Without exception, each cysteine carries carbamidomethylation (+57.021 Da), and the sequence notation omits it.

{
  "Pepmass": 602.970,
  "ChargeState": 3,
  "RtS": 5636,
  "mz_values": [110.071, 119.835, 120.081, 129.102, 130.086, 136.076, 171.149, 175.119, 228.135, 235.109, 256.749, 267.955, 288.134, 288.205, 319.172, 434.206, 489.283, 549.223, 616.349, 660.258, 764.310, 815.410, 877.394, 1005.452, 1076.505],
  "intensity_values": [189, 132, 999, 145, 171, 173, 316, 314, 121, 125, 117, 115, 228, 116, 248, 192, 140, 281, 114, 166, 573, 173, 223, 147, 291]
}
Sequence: GTFVVNIAQLSQDDSGR
Reliability: 0.99
Mods: none; Formula: C76H123N23O28; Calculated monoisotopic mass: 1805.8908 Da; Intensity explained: 65%; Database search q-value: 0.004; Protein's organism: Homo sapiens
Identified fragments:
120.08	immonium F
175.12	y1
228.14	int. NI
288.13	b3-H2O
319.17	y3
434.21	y4
549.22	y5
660.26	y6-NH3
764.31	y7
877.39	y8
1005.45	y9
1076.51	y10

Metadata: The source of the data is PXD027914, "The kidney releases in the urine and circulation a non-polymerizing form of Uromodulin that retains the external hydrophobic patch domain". Organism(s): Homo sapiens. The sample: material: urine; method: Orbitrap Exploris 480, FAIMS 3 compensation voltages, 180 min gradient. The peptides result from digestion with trypsin. Tandem mass spectra were obtained by HCD.